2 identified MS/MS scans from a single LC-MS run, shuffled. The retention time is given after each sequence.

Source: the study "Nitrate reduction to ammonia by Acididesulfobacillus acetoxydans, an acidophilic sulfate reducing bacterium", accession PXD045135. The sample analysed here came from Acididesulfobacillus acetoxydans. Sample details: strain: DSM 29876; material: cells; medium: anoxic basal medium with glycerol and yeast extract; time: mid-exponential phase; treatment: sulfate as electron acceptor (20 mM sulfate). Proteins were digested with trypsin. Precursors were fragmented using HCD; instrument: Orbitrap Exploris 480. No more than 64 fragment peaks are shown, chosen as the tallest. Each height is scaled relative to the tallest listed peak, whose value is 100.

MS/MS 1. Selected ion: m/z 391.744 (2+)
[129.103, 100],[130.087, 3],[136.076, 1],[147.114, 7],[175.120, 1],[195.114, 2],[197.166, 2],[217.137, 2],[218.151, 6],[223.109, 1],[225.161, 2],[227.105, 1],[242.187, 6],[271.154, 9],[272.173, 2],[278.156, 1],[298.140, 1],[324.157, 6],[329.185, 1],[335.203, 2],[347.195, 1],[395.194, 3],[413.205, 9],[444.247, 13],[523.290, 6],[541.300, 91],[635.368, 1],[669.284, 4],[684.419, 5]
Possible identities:
1. LKPPEAK: 99%
Annotation: 129.103 y1-18, 130.087 y1-17, 147.114 y1, 195.114 int PP, 218.151 y2, 225.161 b2-17, 227.105 int PE, 242.187 b2, 271.154 y5^2, 298.140 int PEA, 324.157 int PPE, 329.185 y3-18, 335.203 y6^2, 347.195 y3, 395.194 int PPEA, 444.247 y4, 523.290 y5-18, 541.300 y5
Elution time: 5.4 minutes

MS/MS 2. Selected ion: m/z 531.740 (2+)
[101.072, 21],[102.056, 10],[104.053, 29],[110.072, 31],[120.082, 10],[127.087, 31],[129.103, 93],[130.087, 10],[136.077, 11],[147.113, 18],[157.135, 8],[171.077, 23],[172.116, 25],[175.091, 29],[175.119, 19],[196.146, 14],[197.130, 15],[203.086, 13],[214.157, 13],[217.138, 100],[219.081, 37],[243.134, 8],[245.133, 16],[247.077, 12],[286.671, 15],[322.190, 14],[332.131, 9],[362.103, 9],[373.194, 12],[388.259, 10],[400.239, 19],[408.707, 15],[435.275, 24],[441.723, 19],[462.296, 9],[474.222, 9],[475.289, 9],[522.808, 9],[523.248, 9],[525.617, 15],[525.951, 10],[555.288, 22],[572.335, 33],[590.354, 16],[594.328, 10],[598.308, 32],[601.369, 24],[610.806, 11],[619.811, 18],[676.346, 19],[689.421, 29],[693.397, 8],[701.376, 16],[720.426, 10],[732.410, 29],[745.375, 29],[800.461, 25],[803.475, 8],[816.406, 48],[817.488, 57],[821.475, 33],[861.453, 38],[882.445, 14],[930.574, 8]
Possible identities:
1. DMDEHLFR: 99%
Annotation: 102.056 imm. E, 104.053 imm. M, 110.072 imm. H, 120.082 imm. F, 175.119 y1, 219.081 a2, 247.077 b2, 286.671 y4^2, 322.190 y2, 362.103 b3, 408.707 y6^2, 435.275 y3, 474.222 y7^2, 572.335 y4, 701.376 y5, 816.406 y6
Elution time: 19.3 minutes